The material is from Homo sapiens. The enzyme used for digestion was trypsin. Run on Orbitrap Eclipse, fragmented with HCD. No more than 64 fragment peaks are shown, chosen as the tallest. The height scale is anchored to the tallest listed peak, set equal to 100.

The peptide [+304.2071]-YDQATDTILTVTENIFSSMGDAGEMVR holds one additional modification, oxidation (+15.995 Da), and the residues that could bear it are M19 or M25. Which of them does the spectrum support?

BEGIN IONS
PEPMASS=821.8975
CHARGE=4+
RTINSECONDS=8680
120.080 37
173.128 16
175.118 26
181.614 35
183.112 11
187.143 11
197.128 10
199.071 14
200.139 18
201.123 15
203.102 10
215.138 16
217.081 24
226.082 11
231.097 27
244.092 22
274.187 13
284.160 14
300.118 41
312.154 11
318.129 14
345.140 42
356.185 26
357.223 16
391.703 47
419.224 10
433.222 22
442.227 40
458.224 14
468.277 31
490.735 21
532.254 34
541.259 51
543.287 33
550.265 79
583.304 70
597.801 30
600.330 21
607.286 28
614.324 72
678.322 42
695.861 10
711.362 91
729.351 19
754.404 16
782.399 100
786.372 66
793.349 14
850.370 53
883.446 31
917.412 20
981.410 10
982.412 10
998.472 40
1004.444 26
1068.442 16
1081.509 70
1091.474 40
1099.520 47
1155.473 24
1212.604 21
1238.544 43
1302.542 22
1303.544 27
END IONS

For y4 at 550.265, y6 at 678.322 and y8 at 850.370, M25 gives a match and placement on M19 gives none. The answer is M25, corresponding to [+304.2071]-YDQATDTILTVTENIFSSMGDAGEM[+15.9949]VR.

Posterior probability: 99%
Identified fragments: imm(F) = 120.080 | internal-TV-CO = 173.128 | y1 = 175.118 | internal-TV-H2O = 183.112 | internal-TI-CO = 187.143 | internal-TI-H2O = 197.128 | internal-TD-H2O = 199.071 | internal-TV = 201.123 | internal-TE-CO = 203.102 | internal-TI = 215.138 | internal-TD = 217.081 | internal-TE = 231.097 | internal-DQ = 244.092 | y2 = 274.187 | internal-TDT-H2O = 300.118 | internal-TDT = 318.129 | internal-TEN = 345.140 | y3-CH4SO = 357.223 | internal-TENI = 458.224 | b1 = 468.277 | y4-H2O = 532.254 | y5-CH4SO = 543.287 | y4 = 550.265 | b2 = 583.304 | y5 = 607.286 | y6-CH4SO = 614.324 | y6 = 678.322 | b3 = 711.362 | y7-CH4SO = 729.351 | a4 = 754.404 | b4 = 782.399 | y8-CH4SO = 786.372 | y7 = 793.349 | y8 = 850.370 | b5 = 883.446 | y9-CH4SO = 917.412 | y9 = 981.410 | y9 iso1 = 982.412 | b6 = 998.472 | y10-CH4SO = 1004.444 | y10 = 1068.442 | b7-H2O = 1081.509 | y11-CH4SO = 1091.474 | b7 = 1099.520 | y11 = 1155.473 | b8 = 1212.604 | y12-CH4SO = 1238.544 | y12 = 1302.542 | y12 iso1 = 1303.544